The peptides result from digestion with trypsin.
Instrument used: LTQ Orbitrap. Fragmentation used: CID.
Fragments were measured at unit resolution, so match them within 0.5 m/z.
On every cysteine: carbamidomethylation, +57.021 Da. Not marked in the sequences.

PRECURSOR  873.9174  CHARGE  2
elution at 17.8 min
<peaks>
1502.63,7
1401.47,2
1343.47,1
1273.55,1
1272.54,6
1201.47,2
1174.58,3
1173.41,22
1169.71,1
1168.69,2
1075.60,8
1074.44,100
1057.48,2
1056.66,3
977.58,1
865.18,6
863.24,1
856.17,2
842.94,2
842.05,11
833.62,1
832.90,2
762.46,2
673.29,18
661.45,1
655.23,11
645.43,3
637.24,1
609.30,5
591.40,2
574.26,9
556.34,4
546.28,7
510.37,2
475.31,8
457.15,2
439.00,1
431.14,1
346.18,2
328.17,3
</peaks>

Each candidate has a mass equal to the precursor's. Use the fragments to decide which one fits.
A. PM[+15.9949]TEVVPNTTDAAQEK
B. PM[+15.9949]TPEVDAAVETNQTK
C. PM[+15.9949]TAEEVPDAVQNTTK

Option: A; peptide: PM[+15.9949]TEVVPNTTDAAQEK.

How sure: 0.99
Annotation:
| m/z | ion |
|---|---|
| 762.46 | y7 |
| 1074.44 | y10 |
| 1173.41 | y11 |
| 1401.47 | y13 |
| 1502.63 | y14 |
| 574.26 | b5 |
| 673.29 | b6 |
| 1201.47 | b11 |
| 1056.66 | y10-H2O |
| 328.17 | b3-H2O |
| 556.34 | b5-H2O |
| 655.23 | b6-H2O |
| 645.43 | a6 |
| 1075.60 | y10 iso1 |
| 1174.58 | y11 iso1 |